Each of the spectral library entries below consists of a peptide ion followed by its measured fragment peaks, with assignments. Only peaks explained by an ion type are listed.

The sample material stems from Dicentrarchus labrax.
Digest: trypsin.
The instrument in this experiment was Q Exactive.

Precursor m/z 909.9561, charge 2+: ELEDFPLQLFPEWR
159.092	26	immonium W
175.119	129	y1+
183.149	99	int(PL-CO)
211.144	77	int(PL)
215.139	238	a2+
225.123	164	b2-H2O+
227.066	55	int(ED-H2O)
227.103	24	int(PE)
235.108	55	int(DF-CO)
242.150	27	int(LQ)
243.134	103	b2+
245.077	166	int(ED)
245.129	17	int(FP)
263.103	27	int(DF)
339.203	179	int(PLQ)
344.172	21	y2-NH3+
354.166	90	b3-H2O+
358.160	59	int(LED)
360.156	21	int(DFP)
361.198	236	y2+
372.175	17	b3+
374.135	25	int(EDF-H2O)
389.217	19	int(QLF)
392.145	63	int(EDF)
452.287	55	int(PLQL)
469.194	100	b4-H2O+
486.270	21	int(FPLQ)
487.203	59	b4+
490.242	24	y3+
505.230	23	int(LEDF)
570.266	66	y4-NH3+
587.294	514	y4+
593.325	32	y9++
599.356	33	int(PLQLF)
606.277	45	a5+
616.263	22	b5-H2O+
634.272	34	b5+
717.333	19	y5-NH3+
734.362	365	y5+
847.446	201	y6+
958.479	41	y7-NH3+
975.505	189	y7+
1085.552	24	b9+
1088.590	101	y8+
1168.615	27	y9-NH3+
1185.642	999	y9+
1332.713	99	y10+
1447.736	74	y11+
1576.781	50	y12+
Assignment confidence: very high, 99%

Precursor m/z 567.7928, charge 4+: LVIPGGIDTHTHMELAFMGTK
185.165	999	a2+
212.103	158	int(PGG)
213.160	732	b2+
248.160	87	y2+
286.139	41	int(GID)
287.171	50	y3-H2O+
305.181	140	y3+
436.221	169	y4+
440.214	91	y8-NH3++
583.290	128	y5+
654.328	104	y6+
701.836	48	y12++
752.357	90	y13++
767.410	88	y7+
896.453	102	y8+
923.433	202	y17++
1027.494	100	y9+
1164.548	84	y10+
1265.592	70	y11+
Assignment confidence: very high, 99%

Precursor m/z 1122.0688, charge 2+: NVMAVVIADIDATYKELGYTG
159.076	69	y2-H2O+
175.090	83	int(MA-CO)
177.087	217	y2+
186.124	551	a2+
203.085	156	int(MA)
213.160	63	int(VI)
214.119	666	b2+
221.092	61	int(GY)
270.182	67	int(AVV)
300.155	55	int(IAD)
302.153	369	int(VMA)
322.141	107	y3-H2O+
345.159	680	b3+
379.162	124	y4-H2O+
388.201	98	a4+
399.170	123	b4-NH3+
399.224	74	int(VIAD)
401.222	179	int(VMAV)
415.183	66	int(ADID)
416.196	999	b4+
435.225	70	int(LGYT)
487.270	206	a5+
498.238	189	b5-NH3+
515.265	742	b5+
534.293	75	int(YKEL)
597.309	164	b6-NH3+
614.332	457	b6+
727.417	167	b7+
767.392	282	y7+
930.453	80	y8+
931.464	80	y8+ M+1
1031.503	103	y9+
1102.542	151	y10+
1445.674	97	y13+
1516.727	172	y14+
1629.804	175	y15+
1710.872	72	y16-H2O+
1728.866	112	y16+
1827.930	90	y17+
Assignment confidence: very high, 99%

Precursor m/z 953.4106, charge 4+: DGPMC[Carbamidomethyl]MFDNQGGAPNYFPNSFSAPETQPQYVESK
270.108	148	b3+
281.124	116	int(PNS-H2O)
283.141	35	int(APN)
292.078	39	int(MC[Carbamidomethyl])
299.135	151	int(PNS)
310.140	125	int(PET-H2O)
328.150	88	int(PET)
345.177	136	y3-H2O+
363.187	106	y3+
375.166	255	int(PNY)
389.181	120	int(PQY)
401.149	66	b4+
425.719	64	y7++
446.203	71	int(APNY)
456.209	145	int(PETQ)
462.256	144	y4+
488.251	100	int(PQYV)
522.234	141	int(PNYF)
533.235	29	int(PNSFS)
543.169	24	b5-H2O+
554.175	27	int(C[Carbamidomethyl]MFD)
561.179	76	b5+
604.272	53	int(PNSFSA)
617.295	58	int(PQYVE)
625.320	134	y5+
644.315	50	y11-H2O++
653.321	132	y11++
692.221	75	b6+
704.324	31	int(PQYVES)
733.330	59	int(PNYFPN)
753.376	46	y6+
782.264	26	int(PMC[Carbamidomethyl]MFD)
832.419	47	y7-H2O+
839.287	80	b7+
850.430	999	y7+
960.476	34	y8-H2O+
961.467	84	y8-NH3+
978.486	57	y8+
1068.362	30	b9+
1079.536	177	y9+
1179.392	40	b10-NH3+
1196.419	55	b10+
1208.579	61	y10+
1236.418	26	b11-NH3+
1287.622	32	y11-H2O+
1293.426	25	b12-NH3+
1305.632	559	y11+
1310.460	28	b12+
1363.482	49	b13-H2O+
1364.476	110	b13-NH3+
1376.669	50	y12+
1381.505	114	b13+
1463.703	80	y13+
1908.895	43	y17+
Assignment confidence: very high, 99%